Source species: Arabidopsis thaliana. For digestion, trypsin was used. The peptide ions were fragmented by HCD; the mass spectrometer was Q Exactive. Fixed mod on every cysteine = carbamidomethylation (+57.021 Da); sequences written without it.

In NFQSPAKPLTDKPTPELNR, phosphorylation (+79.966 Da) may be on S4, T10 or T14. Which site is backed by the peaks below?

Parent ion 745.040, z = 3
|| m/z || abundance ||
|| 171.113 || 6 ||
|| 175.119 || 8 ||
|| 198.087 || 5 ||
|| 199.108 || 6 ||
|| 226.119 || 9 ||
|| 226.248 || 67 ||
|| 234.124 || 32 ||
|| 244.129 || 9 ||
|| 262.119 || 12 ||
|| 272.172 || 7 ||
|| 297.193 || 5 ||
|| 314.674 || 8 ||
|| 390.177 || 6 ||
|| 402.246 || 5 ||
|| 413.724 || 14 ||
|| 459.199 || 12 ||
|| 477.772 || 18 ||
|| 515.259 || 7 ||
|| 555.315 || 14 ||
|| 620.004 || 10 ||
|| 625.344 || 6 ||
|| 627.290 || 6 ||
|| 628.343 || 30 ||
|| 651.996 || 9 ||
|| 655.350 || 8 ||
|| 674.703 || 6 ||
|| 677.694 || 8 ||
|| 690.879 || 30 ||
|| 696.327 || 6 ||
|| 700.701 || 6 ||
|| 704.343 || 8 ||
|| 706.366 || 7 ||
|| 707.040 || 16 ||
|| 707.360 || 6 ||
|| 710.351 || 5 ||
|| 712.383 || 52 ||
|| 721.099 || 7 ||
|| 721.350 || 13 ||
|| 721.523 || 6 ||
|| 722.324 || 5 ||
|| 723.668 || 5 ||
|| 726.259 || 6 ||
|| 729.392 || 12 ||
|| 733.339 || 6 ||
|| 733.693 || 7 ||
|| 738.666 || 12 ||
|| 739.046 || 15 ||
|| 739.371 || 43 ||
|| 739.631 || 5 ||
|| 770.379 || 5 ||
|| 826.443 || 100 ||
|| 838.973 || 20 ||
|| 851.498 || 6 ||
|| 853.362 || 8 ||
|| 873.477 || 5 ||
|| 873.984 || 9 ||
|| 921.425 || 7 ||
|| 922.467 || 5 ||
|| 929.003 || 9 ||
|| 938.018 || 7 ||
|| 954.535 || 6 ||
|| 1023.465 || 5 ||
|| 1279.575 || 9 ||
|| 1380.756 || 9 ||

The evidence from y12 2+ at 690.879, y15 2+ at 838.973 and y12 at 1380.756 fits S4 and not T10. What is seen for y12 2+ at 690.879, y7 at 826.443 and y15 2+ at 838.973 fits S4 and does not fit T14. It is on S4, making the peptide NFQS[Phospho]PAKPLTDKPTPELNR.

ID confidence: firm
Assignments:
int PT-CO 171.113
y1 175.119
int PT 199.108
a2 234.124
int DK 244.129
b2 262.119
int PAK 297.193
y5 2+ 314.674
b3 390.177
y3 402.246
y7 2+ 413.724
b4-H3PO4 459.199
y8 2+ 477.772
int PLTDK 555.315
b6-H3PO4 627.290
y5 628.343
b12-H3PO4 2+ 655.350
y12 2+ 690.879
b12 2+ 704.343
precursor-H3PO4 3+ 712.383
y6 729.392
precursor-NH3 3+ 739.371
y7 826.443
y15 2+ 838.973
b7 853.362
y16-H3PO4 2+ 873.477
y16-H3PO4 2+ isotope 873.984
y16 2+ 922.467
y8 954.535
b11 1279.575
y12 1380.756